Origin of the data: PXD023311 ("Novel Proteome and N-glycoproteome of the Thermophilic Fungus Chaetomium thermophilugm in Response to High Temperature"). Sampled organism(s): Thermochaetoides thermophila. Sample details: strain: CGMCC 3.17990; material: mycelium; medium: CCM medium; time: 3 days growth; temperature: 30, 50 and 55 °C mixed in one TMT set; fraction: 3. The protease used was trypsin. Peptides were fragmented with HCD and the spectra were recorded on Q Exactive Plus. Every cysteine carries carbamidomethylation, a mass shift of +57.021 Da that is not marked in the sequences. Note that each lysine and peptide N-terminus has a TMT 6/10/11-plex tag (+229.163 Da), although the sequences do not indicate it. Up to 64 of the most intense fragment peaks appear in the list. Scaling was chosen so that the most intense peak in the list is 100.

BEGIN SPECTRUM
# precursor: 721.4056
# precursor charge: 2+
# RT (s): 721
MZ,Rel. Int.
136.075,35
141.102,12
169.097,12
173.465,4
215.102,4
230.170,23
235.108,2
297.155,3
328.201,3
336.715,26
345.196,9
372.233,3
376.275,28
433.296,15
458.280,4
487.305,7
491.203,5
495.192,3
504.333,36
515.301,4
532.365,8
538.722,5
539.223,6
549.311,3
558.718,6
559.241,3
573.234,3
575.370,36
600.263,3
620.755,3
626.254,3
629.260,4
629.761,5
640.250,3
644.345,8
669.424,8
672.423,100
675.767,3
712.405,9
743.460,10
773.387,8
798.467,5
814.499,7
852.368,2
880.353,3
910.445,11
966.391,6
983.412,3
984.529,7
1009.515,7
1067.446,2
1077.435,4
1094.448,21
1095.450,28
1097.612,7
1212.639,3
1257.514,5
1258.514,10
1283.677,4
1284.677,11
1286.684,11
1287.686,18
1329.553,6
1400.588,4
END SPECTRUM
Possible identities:
  DIGEEHVGK | 99%
Molecular formula: C57[13C]8H106N14[15N]2O20
Calculated mass: 1440.7978 Da
Share of listed intensity explained: 26%
Bond coverage: 8 of 8
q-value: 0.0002
Protein: Probable aspartate--tRNA ligase, cytoplasmic (CTHT_0014660, G0S1S7)
Protein positions: 114-122
Order taken from the database: none
Peaks accounted for:
m/z 376.275: y1 +K
m/z 433.296: y2 +G
m/z 532.365: y3 +V
m/z 669.424: y4 +H
m/z 798.467: y5 +E
m/z 984.529: y7 +GE
m/z 1097.612: y8 +I
m/z 549.311: y8^2+
m/z 345.196: b1 +D
m/z 458.280: b2 +I
m/z 515.301: b3 +G
m/z 644.345: b4 +E
m/z 773.387: b5 +E
m/z 910.445: b6 +H
m/z 1009.515: b7 +V
m/z 487.305: a3
m/z 712.405: prec-H2O^2+
m/z 230.170: cleaved tag